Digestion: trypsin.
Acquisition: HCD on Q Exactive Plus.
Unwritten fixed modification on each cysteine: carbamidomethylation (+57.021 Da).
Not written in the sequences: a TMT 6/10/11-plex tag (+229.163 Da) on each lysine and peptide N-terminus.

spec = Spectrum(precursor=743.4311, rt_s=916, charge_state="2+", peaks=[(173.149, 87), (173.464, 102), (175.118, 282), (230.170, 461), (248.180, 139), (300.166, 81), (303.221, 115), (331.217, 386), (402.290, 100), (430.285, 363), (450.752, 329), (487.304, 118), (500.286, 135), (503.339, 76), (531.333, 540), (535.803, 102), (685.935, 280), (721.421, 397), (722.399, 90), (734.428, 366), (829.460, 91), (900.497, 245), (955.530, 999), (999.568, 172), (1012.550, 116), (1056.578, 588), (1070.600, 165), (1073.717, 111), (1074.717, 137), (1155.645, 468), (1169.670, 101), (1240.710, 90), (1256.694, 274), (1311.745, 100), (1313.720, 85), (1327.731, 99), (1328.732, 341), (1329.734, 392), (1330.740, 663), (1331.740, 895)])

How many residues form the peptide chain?
Residues: 13.

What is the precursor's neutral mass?
Take the m/z, subtract 1.00728, multiply what remains by 2, and you get 1484.848 Da.

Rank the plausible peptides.
TVTPSNAVAVAAR
Assignment confidence: 99%

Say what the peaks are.
175.118 = y1+, 230.170 = intact tag, 300.166 = y3-NH3+, 303.221 = a1+, 331.217 = b1+, 402.290 = a2+, 430.285 = b2+, 503.339 = a3+, 531.333 = b3+, 734.428 = prec-H2O++, 829.460 = b6+, 900.497 = b7+, 955.530 = y10+, 999.568 = b8+, 1056.578 = y11+, 1070.600 = b9+, 1155.645 = y12+, 1169.670 = b10+, 1240.710 = b11+, 1311.745 = b12+